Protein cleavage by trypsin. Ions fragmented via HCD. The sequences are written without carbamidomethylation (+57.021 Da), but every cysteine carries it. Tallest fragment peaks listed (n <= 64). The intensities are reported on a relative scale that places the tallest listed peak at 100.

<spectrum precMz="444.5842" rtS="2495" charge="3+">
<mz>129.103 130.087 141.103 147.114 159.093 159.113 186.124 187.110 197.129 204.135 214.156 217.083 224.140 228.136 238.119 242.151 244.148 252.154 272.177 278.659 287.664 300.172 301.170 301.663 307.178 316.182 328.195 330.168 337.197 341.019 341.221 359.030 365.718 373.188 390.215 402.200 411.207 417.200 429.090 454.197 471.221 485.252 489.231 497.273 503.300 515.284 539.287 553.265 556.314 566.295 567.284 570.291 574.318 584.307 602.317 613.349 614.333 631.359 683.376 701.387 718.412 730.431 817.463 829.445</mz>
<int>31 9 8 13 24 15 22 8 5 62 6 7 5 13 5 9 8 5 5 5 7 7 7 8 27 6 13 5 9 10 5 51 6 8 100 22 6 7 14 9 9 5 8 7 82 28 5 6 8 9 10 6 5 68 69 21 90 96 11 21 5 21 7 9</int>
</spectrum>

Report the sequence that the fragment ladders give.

The precursor has m/z 444.5842 and charge 3+, which gives a neutral mass of 1330.731 Da.

y-ion series, C-terminus onward, starting at 19.018 (water plus a proton):
y1 147.114: +128.096 = K
y2 204.135: +57.021 = G
y3 390.215: +186.080 = W
y4 503.300: +113.085 = L/I
y5 631.359: +128.059 = Q
y6 730.431: +99.072 = V
y7 817.463: +87.032 = S
The whole peptide (MH+) lies 514.28 above the last y ion, matching an open gap

b series from the N-terminal end, starting value H+ (1.007):
b2 186.124: +185.117 = possibly G + K
b4 402.200: +216.076 = possibly D + T, or E + S
b5 515.284: +113.084 = L/I
b6 602.317: +87.033 = S
b7 701.387: +99.070 = V
b8 829.445: +128.058 = Q

Sequence with mass gaps: [185.117][216.076]LSVQLWGK. L = Leu or Ile.

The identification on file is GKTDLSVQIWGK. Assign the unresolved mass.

- GK: calculated 185.116, observed 185.117
- TD: calculated 216.075, observed 216.076
The whole peptide comes to 1330.725 Da, against 1330.731 measured.

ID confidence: 0.99
Annotation: y1-H2O at 129.103, y1-NH3 at 130.087, y1 at 147.114, imm W at 159.093, b2 at 186.124, y2-NH3 at 187.110, y2 at 204.135, int QI-CO at 214.156, int TD at 217.083, int VQ at 228.136, int QI at 242.151, y4(2+) at 252.154, int IW-CO at 272.177, int IW at 300.172, b6(2+) at 301.663, y5(2+) at 316.182, int TDL at 330.168, int VQI at 341.221, y6(2+) at 365.718, y3-NH3 at 373.188, y3 at 390.215, b4 at 402.200, int TDLS at 417.200, int QIWG at 485.252, b5-H2O at 497.273, y4 at 503.300, b5 at 515.284, a6 at 574.318, b6-H2O at 584.307, b6 at 602.317, y5-NH3 at 614.333, y5 at 631.359, b7-H2O at 683.376, b7 at 701.387, y6 at 730.431, y7 at 817.463, b8 at 829.445